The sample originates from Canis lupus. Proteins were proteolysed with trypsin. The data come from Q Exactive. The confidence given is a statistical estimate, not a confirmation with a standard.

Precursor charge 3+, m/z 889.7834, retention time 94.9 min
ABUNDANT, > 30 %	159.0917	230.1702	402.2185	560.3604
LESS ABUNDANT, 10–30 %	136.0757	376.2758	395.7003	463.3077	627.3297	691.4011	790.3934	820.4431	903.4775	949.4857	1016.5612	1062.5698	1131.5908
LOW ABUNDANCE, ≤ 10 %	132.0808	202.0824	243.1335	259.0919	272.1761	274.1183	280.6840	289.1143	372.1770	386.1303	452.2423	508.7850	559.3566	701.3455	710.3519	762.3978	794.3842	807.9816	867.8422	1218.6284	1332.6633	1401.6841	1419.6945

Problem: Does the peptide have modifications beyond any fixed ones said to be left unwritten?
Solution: The answer is yes: a TMT 6/10/11-plex tag on the N-terminus and a TMT 6/10/11-plex tag on K19.

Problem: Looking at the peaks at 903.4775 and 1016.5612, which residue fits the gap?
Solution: Taking the difference yields 113.0837, in agreement with leucine or isoleucine (L/I), residue mass 113.0841.

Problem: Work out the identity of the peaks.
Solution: 136.08 imm(Y), 159.09 imm(W), 202.08 int. SN, 230.17 whole tag, 243.13 int. IE, 259.09 int. EE, 274.12 int. SW, 280.68 y3++, 289.11 int. SNS, 372.18 int. IEE, 376.28 y1, 402.22 b2, 463.31 y2, 560.36 y3, 627.33 b4, 691.40 y4, 762.40 a5, 790.39 b5, 794.38 y18+++, 820.44 y5, 903.48 b6, 949.49 y6, 1016.56 b7, 1062.57 y7, 1131.59 b8, 1218.63 b9, 1332.66 b10, 1401.68 b11-H2O, 1419.69 b11

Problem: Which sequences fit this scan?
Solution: [TMT6plex]-GDPQYLLDSNSWIEEMPSK[TMT6plex], very high